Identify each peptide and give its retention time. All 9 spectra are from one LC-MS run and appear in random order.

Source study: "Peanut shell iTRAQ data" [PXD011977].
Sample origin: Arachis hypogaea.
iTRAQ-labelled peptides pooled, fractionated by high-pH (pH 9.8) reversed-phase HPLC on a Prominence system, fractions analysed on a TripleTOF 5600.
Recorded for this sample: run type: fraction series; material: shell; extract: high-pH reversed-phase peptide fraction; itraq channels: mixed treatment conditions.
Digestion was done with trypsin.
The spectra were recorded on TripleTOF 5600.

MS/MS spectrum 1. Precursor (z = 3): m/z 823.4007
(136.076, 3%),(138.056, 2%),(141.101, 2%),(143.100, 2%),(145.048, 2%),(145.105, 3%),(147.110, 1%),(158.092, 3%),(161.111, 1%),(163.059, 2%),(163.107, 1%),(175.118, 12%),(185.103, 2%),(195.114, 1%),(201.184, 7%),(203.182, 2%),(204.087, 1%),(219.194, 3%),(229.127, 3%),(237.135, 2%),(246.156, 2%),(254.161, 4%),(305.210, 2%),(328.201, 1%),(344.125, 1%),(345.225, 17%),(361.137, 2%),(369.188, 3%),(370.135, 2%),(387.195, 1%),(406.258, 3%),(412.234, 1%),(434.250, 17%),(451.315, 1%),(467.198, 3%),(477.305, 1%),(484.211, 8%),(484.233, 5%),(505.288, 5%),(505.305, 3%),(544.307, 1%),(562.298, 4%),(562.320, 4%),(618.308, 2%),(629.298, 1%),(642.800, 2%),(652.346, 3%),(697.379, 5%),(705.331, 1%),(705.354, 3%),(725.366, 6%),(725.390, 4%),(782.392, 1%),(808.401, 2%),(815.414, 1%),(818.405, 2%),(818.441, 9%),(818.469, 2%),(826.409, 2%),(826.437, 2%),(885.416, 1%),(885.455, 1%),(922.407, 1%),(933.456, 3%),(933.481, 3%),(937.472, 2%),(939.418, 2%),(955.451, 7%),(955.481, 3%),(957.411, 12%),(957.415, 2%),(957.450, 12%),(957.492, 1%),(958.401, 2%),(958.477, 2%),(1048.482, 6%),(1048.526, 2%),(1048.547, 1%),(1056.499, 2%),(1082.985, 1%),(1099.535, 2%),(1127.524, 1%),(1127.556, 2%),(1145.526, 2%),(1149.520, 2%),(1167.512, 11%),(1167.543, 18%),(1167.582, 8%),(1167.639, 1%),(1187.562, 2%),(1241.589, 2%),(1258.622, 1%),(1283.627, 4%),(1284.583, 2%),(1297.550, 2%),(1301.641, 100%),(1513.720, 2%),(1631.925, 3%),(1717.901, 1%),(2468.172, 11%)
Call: [iTRAQ8plex]-EAGYTEPDPRDDLSGTDVAR
How sure: firm
Fragment matches:
* 1301.641 = y12
* 1167.543 = b8
* 434.250 = b1
* 345.225 = y3
* 175.118 = y1
* 2468.172 = precursor
* 818.441 = y8
* 484.211 = int DPRD
* 725.366 = b4
* 1048.482 = y10
* 505.288 = b2
* 697.379 = a4
* 254.161 = int PR
* 1283.627 = y12-H2O
* 562.320 = b3
* 705.354 = y7
* 158.092 = y1-NH3
* 229.127 = y2-NH3
* 955.481 = b6
* 933.456 = y9
* 136.076 = imm Y
* 369.188 = int DPR
* 406.258 = a1
* 246.156 = y2
* 642.800 = y12-NH3^2
* 1187.562 = y11-NH3
* 808.401 = b5-H2O
* 1149.520 = b8-H2O
* 305.210 = intact tag
* 361.137 = int SGTD
* 1513.720 = y14
* 826.437 = b5
* 937.472 = b6-H2O
* 477.305 = a2
* 544.307 = b3-H2O
* 328.201 = y3-NH3
RT (min): 13.3

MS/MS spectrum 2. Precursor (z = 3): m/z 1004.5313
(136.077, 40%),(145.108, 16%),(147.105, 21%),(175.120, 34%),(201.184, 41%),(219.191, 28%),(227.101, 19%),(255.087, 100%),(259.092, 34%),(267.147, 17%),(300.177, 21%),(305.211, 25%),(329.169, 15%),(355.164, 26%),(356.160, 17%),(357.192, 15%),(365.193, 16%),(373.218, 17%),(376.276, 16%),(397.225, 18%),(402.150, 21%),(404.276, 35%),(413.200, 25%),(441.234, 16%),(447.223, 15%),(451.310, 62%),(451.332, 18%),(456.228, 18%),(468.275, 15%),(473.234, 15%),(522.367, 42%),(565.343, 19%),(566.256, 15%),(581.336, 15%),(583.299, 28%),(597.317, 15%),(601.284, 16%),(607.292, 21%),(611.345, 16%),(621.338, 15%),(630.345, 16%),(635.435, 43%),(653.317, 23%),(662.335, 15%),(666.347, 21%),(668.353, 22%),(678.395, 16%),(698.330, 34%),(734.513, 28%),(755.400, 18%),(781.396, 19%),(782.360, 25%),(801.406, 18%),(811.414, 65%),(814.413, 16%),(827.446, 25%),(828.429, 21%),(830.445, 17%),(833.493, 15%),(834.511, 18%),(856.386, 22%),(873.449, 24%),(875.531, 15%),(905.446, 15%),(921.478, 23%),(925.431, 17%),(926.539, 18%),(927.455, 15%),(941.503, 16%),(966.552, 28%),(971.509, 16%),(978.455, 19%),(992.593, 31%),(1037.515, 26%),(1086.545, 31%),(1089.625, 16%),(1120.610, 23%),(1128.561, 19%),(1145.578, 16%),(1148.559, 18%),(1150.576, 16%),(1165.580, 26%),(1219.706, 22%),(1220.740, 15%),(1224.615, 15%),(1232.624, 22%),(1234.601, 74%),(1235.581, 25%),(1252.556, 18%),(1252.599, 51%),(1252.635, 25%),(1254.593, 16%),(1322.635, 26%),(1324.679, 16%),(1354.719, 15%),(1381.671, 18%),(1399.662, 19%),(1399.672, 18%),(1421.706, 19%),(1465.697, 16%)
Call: [iTRAQ8plex]-YDDLPEQSFYMVGGIEEVIAK[iTRAQ8plex]
How sure: firm
Fragment matches:
* 1234.601 = b8-H2O
* 811.414 = b4
* 451.310 = y1
* 1252.599 = b8
* 635.435 = y3
* 136.077 = imm Y
* 698.330 = b3
* 992.593 = y6
* 734.513 = y4
* 583.299 = b2
* 1165.580 = b7
* 1037.515 = b6
* 355.164 = int PEQ
* 305.211 = intact tag
* 1235.581 = b8-NH3
* 1219.706 = y9
* 1381.671 = b9-H2O
* 1399.672 = b9
* 1148.559 = b7-NH3
* 468.275 = b1
RT (min): 59.8

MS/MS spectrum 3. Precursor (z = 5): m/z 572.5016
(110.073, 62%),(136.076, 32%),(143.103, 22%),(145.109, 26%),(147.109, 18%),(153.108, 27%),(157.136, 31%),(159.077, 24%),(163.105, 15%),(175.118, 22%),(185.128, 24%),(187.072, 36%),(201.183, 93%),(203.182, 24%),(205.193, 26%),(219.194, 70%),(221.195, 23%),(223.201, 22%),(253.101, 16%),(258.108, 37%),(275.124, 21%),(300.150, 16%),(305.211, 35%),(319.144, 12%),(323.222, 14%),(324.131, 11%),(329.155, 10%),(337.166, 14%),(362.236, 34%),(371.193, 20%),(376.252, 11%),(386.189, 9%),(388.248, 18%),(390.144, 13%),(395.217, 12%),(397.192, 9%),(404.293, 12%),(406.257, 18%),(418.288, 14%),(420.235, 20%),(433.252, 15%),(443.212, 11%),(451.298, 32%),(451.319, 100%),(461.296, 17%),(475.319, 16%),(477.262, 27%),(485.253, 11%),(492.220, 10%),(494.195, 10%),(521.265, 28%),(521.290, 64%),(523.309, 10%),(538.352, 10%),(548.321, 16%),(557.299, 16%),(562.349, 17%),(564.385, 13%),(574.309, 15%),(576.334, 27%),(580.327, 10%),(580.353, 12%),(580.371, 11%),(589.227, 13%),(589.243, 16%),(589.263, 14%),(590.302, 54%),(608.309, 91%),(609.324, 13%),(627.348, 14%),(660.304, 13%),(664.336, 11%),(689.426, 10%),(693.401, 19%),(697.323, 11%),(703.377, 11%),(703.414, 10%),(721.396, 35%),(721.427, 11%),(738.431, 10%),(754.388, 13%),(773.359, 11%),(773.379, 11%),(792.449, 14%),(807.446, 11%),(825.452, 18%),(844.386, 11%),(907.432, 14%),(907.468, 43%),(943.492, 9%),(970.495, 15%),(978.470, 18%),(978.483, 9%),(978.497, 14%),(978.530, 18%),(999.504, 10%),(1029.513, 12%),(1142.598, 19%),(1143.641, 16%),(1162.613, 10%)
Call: [iTRAQ8plex]-TDSLADALAIAQHHDAVSGTEK[iTRAQ8plex]
How sure: firm
Fragment matches:
* 451.319 = y1
* 608.309 = b3
* 521.290 = b2
* 110.073 = imm H
* 590.302 = b3-H2O
* 907.468 = b6
* 258.108 = int ADA
* 305.211 = intact tag
* 721.396 = b4
* 371.193 = int LADA
* 693.401 = a4
* 825.452 = y5
* 978.530 = y7-NH3
* 406.257 = b1
* 562.349 = y2-H2O
* 300.150 = int LAD
* 792.449 = b5
* 978.497 = b7
* 580.353 = y2
* 703.377 = b4-H2O
* 807.446 = y5-H2O
* 1162.613 = b9
* 580.327 = a3
* 738.431 = y4
RT (min): 26.6

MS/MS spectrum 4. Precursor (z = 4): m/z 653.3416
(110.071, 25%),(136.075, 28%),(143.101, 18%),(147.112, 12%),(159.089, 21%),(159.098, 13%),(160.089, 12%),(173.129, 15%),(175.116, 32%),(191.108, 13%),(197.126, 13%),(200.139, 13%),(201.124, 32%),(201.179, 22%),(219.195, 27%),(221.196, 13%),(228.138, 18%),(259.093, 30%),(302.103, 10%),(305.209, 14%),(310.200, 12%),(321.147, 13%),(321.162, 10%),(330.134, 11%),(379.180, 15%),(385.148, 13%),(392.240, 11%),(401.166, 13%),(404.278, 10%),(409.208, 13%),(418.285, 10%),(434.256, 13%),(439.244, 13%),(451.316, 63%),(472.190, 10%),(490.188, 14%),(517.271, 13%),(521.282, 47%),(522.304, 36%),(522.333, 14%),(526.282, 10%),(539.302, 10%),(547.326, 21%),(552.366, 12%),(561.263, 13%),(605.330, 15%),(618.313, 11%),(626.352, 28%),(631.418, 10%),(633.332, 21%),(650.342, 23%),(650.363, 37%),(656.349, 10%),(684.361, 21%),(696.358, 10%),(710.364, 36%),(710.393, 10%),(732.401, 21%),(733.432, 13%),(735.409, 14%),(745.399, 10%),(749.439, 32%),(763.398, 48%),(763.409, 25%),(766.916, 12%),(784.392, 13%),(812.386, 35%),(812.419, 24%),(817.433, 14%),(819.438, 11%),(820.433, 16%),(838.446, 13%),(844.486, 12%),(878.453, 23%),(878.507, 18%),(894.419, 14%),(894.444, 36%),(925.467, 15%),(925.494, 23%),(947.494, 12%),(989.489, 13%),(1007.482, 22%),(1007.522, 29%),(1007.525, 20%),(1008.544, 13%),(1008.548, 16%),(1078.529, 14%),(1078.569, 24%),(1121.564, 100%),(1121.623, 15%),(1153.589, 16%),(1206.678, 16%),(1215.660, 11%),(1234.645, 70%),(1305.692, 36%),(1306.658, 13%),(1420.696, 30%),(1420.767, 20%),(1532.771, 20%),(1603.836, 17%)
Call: [iTRAQ8plex]-SFSHMLNLANLAEEVQIAYR
How sure: firm
Fragment matches:
* 1121.564 = b7
* 1234.645 = b8
* 650.363 = y5
* 710.364 = b10^2
* 522.304 = y4
* 1305.692 = b9
* 894.444 = b5
* 175.116 = y1
* 749.439 = y6
* 1007.522 = y8
* 136.075 = imm Y
* 626.352 = b3
* 763.409 = b4
* 110.071 = imm H
* 1078.569 = y9
* 732.401 = y6-NH3
* 633.332 = y5-NH3
* 1007.525 = b6
* 1603.836 = b12
* 735.409 = a4
* 989.489 = y8-H2O
* 766.916 = b11^2
* 392.240 = b1
* 321.162 = y2-NH3
* 745.399 = y13^2
RT (min): 54.4

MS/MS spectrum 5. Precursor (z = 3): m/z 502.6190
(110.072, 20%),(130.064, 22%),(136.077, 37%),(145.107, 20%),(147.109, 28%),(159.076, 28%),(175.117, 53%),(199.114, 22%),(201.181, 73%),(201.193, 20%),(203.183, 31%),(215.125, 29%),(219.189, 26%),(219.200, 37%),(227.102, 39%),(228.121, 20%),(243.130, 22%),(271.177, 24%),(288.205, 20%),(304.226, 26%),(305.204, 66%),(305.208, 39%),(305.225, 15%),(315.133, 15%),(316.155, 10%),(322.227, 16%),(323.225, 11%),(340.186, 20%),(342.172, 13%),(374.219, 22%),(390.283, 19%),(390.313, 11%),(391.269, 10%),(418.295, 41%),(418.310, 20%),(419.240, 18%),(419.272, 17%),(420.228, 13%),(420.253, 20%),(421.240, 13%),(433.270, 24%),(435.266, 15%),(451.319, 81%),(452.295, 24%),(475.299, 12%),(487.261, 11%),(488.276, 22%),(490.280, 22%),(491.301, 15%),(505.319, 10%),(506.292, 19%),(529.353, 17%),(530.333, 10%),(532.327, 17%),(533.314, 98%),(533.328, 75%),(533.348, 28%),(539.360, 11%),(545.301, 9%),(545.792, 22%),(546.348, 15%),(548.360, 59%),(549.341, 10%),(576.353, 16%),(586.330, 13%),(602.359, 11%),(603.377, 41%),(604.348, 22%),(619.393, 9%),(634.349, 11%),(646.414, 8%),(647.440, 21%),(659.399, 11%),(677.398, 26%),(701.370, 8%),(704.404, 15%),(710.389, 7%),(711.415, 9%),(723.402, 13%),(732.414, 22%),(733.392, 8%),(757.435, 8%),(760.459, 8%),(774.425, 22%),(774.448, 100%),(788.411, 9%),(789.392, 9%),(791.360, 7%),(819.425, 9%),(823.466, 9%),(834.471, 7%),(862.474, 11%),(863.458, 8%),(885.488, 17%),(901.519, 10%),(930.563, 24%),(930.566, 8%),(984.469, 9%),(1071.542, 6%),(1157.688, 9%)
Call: [iTRAQ8plex]-LDAQPELFIR
How sure: firm
Fragment matches:
* 774.448 = y6
* 533.328 = b2
* 548.360 = y4
* 175.117 = y1
* 418.295 = b1
* 677.398 = y5
* 271.177 = y2-NH3
* 732.414 = b4
* 288.205 = y2
* 340.186 = int PEL
* 885.488 = y7-NH3
* 435.266 = y3
* 659.399 = y5-H2O
* 757.435 = y6-NH3
* 1071.542 = y9-NH3
RT (min): 29.7

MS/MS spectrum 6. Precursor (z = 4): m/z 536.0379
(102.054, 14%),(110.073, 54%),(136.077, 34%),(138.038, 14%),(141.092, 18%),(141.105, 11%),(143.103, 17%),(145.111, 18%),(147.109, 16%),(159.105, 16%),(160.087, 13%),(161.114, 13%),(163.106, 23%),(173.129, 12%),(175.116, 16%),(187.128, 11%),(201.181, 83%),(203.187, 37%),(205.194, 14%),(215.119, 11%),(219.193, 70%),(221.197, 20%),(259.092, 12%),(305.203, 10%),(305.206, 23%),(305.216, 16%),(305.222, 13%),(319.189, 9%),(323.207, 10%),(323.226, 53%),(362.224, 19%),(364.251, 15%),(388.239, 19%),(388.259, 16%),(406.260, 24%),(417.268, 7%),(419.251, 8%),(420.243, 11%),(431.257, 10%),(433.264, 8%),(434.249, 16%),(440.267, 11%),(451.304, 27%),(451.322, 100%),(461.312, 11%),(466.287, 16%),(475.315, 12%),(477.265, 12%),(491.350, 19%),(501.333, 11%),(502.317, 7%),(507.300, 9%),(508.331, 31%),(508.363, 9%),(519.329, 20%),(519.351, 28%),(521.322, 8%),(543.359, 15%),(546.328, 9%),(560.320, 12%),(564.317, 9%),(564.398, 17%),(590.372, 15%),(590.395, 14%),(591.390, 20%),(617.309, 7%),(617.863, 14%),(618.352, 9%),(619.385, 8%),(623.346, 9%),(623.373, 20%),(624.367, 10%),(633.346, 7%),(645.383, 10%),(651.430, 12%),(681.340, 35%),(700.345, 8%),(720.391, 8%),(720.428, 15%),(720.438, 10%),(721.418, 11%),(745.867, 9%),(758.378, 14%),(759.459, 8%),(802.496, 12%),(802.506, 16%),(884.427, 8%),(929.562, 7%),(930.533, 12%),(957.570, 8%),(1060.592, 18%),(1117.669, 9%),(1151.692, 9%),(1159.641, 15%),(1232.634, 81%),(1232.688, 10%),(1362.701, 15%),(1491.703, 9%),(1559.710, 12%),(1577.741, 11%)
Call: [iTRAQ8plex]-RVLEEEGDEESLK[iTRAQ8plex]
How sure: firm
Fragment matches:
* 451.322 = y1
* 1232.634 = b8
* 681.340 = b9^2
* 1060.592 = b6
* 564.398 = y2
* 802.506 = b4
* 466.287 = b5^2
* 543.359 = b2-NH3
* 102.054 = imm E
* 651.430 = y3
* 461.312 = b1
* 1577.741 = b11
* 745.867 = b10^2
RT (min): 11.5

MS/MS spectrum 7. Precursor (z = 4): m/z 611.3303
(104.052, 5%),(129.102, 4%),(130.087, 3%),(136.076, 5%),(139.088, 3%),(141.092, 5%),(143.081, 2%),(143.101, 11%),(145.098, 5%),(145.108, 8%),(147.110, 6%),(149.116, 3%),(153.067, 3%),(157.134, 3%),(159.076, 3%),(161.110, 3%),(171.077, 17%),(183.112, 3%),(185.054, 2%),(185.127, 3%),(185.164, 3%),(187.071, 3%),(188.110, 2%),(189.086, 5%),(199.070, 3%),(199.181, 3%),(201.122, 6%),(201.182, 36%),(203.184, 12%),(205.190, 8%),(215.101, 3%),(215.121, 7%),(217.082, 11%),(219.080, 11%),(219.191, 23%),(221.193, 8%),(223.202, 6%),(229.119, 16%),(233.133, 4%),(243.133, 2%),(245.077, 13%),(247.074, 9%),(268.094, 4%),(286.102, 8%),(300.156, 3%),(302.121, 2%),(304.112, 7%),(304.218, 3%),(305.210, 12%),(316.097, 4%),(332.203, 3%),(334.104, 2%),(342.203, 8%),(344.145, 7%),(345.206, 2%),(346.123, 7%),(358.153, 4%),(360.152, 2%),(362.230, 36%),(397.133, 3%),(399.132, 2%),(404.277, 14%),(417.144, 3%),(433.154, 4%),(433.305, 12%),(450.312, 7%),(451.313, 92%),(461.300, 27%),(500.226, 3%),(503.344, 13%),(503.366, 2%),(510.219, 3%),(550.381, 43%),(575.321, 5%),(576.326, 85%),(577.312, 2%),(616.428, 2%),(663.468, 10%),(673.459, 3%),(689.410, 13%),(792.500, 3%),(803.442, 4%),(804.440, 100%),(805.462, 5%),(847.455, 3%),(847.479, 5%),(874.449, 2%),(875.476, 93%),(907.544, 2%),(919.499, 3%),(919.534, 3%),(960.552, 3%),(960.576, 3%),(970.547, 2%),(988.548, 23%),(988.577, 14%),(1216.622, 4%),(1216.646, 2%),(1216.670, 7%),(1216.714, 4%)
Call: [iTRAQ8plex]-GVDLDALLDMSTDELVK[iTRAQ8plex]
How sure: firm
Fragment matches:
* 804.440 = b5
* 875.476 = b6
* 451.313 = y1
* 576.326 = b3
* 550.381 = y2
* 362.230 = b1
* 461.300 = b2
* 988.548 = b7
* 171.077 = int ST-H2O
* 229.119 = int DL
* 689.410 = b4
* 245.077 = int DE
* 433.305 = a2
* 305.210 = intact tag
* 217.082 = int TD
* 219.080 = int MS
* 663.468 = y3
* 247.074 = int DM
* 286.102 = int STD-H2O
* 342.203 = int LLD
* 1216.670 = b9
* 344.145 = int DLD
* 346.123 = int TDE
* 304.112 = int STD
* 201.122 = int DL-CO
* 189.086 = int ST
* 104.052 = imm M
* 847.479 = a6
* 316.097 = int DMS-H2O
* 433.154 = int STDE
* 199.070 = int TD-H2O
* 215.101 = int VD
* 157.134 = int AL-CO
* 187.071 = int DA
* 185.127 = int AL
* 159.076 = int DA-CO
* 300.156 = int LDA
* 792.500 = y4
* 334.104 = int DMS
* 243.133 = int EL
* 970.547 = b7-H2O
* 907.544 = y5
RT (min): 54.8

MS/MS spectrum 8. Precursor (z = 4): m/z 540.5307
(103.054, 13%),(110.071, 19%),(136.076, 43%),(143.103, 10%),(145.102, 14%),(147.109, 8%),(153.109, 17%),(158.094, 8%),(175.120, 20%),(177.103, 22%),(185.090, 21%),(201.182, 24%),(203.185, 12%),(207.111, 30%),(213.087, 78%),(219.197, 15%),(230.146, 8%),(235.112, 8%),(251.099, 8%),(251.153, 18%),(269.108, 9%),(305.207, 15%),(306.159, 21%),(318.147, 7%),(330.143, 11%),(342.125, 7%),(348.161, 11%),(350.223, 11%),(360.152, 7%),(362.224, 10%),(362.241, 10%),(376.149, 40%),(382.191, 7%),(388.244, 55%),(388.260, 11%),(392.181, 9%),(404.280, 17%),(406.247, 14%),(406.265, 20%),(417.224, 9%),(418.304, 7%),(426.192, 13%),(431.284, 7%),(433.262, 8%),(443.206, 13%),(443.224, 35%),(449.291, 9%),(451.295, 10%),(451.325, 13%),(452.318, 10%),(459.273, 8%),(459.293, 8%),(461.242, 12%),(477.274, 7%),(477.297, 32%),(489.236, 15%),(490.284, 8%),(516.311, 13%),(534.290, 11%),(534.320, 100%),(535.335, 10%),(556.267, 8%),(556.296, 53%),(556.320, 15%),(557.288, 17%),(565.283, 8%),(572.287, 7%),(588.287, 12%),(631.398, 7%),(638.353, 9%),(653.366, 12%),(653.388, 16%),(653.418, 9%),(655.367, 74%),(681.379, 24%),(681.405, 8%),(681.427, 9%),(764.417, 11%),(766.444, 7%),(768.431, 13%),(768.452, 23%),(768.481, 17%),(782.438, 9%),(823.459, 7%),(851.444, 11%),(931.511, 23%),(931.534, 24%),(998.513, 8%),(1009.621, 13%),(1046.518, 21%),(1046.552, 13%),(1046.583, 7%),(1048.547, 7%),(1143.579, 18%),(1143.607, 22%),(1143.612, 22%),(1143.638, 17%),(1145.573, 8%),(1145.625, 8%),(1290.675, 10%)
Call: [iTRAQ8plex]-TAGFTSFPDYLVLHMR
How sure: firm
Fragment matches:
* 534.320 = b3
* 655.367 = y5
* 556.296 = y4
* 136.076 = imm Y
* 376.149 = int PDY
* 443.224 = y3
* 477.297 = b2
* 681.379 = b4
* 768.452 = y6
* 931.511 = y7
* 1143.607 = y9
* 306.159 = y2
* 406.265 = b1
* 175.120 = y1
* 110.071 = imm H
* 489.236 = int PDYL
* 1046.552 = y8
* 426.192 = y3-NH3
* 516.311 = b3-H2O
* 764.417 = b5-H2O
* 851.444 = b6-H2O
* 1290.675 = y10
* 638.353 = y5-NH3
* 782.438 = b5
* 392.181 = int DYL
* 158.094 = y1-NH3
* 459.293 = b2-H2O
* 998.513 = b7-H2O
* 382.191 = int LHM
RT (min): 46.0

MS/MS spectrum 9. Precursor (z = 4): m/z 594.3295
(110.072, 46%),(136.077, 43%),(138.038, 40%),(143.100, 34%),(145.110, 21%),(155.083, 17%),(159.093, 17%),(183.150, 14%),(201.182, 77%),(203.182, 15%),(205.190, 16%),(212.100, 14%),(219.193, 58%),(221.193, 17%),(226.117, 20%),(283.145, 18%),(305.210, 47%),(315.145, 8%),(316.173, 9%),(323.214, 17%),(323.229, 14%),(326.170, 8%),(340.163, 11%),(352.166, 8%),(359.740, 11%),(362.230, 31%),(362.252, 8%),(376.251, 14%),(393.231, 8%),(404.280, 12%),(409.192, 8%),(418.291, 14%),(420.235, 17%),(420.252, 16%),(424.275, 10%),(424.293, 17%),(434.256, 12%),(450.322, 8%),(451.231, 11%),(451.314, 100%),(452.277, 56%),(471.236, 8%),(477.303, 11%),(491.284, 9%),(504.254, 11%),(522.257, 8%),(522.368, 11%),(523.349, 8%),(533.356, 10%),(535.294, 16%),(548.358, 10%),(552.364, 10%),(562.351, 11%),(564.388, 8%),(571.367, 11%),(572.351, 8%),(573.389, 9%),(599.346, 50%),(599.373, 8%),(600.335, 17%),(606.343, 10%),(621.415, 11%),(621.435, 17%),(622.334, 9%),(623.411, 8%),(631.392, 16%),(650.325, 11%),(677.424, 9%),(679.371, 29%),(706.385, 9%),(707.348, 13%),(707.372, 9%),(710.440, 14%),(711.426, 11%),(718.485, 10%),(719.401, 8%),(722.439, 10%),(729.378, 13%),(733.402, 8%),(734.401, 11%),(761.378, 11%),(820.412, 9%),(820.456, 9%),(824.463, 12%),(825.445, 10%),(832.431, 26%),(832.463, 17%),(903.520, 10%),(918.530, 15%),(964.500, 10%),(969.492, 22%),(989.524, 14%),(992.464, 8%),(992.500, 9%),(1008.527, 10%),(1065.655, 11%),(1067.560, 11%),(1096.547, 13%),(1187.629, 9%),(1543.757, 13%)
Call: [iTRAQ8plex]-ETPEAHVFNVDLPGLK[iTRAQ8plex]
How sure: firm
Fragment matches:
* 451.314 = y1
* 305.210 = intact tag
* 110.072 = imm H
* 832.431 = b5
* 969.492 = b6
* 535.294 = b2
* 1543.757 = b11
* 434.256 = b1
* 359.740 = y4^2
* 621.415 = y3
* 718.485 = y4
* 820.412 = b12-NH3^2
* 564.388 = y2
RT (min): 29.6